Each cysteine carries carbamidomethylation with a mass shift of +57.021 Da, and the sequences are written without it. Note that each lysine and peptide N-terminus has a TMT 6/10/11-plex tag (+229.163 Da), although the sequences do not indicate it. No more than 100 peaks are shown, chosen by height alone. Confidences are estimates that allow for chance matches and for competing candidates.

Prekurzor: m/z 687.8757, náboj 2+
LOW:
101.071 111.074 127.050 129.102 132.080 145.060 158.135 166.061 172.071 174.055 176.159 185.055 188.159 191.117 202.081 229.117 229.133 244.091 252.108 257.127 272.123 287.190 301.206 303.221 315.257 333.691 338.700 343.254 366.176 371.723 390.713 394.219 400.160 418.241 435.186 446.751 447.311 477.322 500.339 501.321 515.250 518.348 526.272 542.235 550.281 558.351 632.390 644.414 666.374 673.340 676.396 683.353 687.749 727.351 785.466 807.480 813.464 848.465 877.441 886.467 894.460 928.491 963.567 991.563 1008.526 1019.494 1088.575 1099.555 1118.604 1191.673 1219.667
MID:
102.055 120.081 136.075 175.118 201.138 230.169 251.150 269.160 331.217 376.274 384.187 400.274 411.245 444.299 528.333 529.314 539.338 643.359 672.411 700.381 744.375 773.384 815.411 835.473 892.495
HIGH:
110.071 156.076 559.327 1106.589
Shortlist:
- TLDLYGVDLH	99%
Chemical formula: C60[13C]4H100N13[15N]O19
Calculated monoisotopic mass: 1373.7394 Da
Precursor mass error: -1.8 ppm
Explained intensity: 62%
Backbone bonds with an ion: 9 of 9
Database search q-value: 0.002
Protein match: protein-tyrosine-phosphatase (NEMVEDRAFT_v1g182236, A7RUW8)
Neutral mass: 1373.737 Da
Cleavage: one end was not made by the enzyme
Fragment matches:
* 156.076 = y1
* 110.071 = immonium H
* 559.327 = b3
* 1106.589 = b8
* 230.169 = cleaved tag
* 672.411 = b4
* 892.495 = b6
* 269.160 = y2
* 136.075 = immonium Y
* 835.473 = b5
* 331.217 = b1
* 251.150 = y2-H2O
* 384.187 = y3
* 444.299 = b2
* 991.563 = b7
* 272.123 = internal GVD
* 807.480 = a5
* 963.567 = a7
* 1219.667 = b9
* 435.186 = internal YGVD
* 644.414 = a4
* 1088.575 = b8-H2O
* 303.221 = a1
* 1191.673 = a9
* 229.117 = internal LD
* 111.074 = immonium H isotope
* 366.176 = y3-H2O

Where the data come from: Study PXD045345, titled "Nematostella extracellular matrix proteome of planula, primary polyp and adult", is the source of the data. The sample is from Nematostella vectensis. Proteolysis was carried out with trypsin. Mass spectrometer used: Q Exactive.